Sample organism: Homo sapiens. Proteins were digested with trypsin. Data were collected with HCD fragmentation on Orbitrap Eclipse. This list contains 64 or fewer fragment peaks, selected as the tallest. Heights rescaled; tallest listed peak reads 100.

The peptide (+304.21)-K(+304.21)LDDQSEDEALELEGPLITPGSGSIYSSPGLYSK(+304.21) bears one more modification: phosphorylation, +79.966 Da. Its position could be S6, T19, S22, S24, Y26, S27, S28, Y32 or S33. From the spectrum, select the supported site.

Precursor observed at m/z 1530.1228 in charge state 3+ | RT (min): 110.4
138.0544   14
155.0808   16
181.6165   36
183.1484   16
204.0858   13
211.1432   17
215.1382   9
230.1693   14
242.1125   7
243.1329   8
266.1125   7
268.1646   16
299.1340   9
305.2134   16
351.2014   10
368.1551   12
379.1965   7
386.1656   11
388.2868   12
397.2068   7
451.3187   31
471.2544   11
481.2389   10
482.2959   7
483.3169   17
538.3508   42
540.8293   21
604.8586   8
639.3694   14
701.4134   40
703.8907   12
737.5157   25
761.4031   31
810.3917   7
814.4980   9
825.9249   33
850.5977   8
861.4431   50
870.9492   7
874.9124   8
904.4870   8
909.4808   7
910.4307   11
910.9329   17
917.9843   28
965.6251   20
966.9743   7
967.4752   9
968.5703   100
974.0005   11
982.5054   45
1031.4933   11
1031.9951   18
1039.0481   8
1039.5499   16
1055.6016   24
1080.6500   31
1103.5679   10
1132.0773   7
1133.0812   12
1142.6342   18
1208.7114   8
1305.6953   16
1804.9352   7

b(9)(2+) at 874.9124, b(10)(2+) at 910.4307 and b(12)(2+) at 1031.4933 will fit S6 but will not fit T19. It is S6, and not S22, that fits b(9)(2+) at 874.9124, b(10)(2+) at 910.4307 and b(12)(2+) at 1031.4933. The signal assigned to b(9)(2+) at 874.9124, b(10)(2+) at 910.4307 and b(12)(2+) at 1031.4933 is compatible with S6 and not with S24. Assigned site S6: (+304.21)-K(+304.21)LDDQS(+79.97)EDEALELEGPLITPGSGSIYSSPGLYSK(+304.21).

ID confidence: 99%
Peaks accounted for: 968.5703 y(6), 861.4431 b(10)-H3PO4(2+), 982.5054 b(12)-H3PO4(2+), 538.3508 y(2), 701.4134 y(3), 825.9249 b(9)-H3PO4(2+), 451.3187 y(1), 1080.6500 b(4), 761.4031 b(8)-H3PO4(2+), 917.9843 b(11)-H3PO4(2+), 737.5157 b(1), 1055.6016 y(7), 540.8293 b(4)(2+), 965.6251 b(3), 1142.6342 y(8), 1031.9951 b(12)(2+) 13C, 483.3169 b(3)(2+), 211.1432 int. PL, 910.9329 b(10)(2+) 13C, 183.1484 int. PL-CO, 305.2134 intact tag, 268.1646 int. GPL, 155.0808 int. GP, 1039.5499 b(13)-H3PO4(2+) 13C, 1305.6953 y(9), 639.3694 b(6)-H3PO4(2+), 703.8907 b(7)-H3PO4(2+), 1031.4933 b(12)(2+), 386.1656 int. PGSGS, 910.4307 b(10)(2+), 1103.5679 b(14)-H3PO4(2+), 215.1382 int. IT, 814.4980 y(4), 967.4752 b(11)(2+) 13C, 299.1340 int. PGSG, 874.9124 b(9)(2+), 604.8586 b(5)(2+), 850.5977 b(2), 1208.7114 b(5), 243.1329 int. LE, 1039.0481 b(13)-H3PO4(2+), 810.3917 b(8)(2+), 397.2068 int. LEGP, 966.9743 b(11)(2+), 242.1125 int. PGS, 1132.0773 b(15)-H3PO4(2+)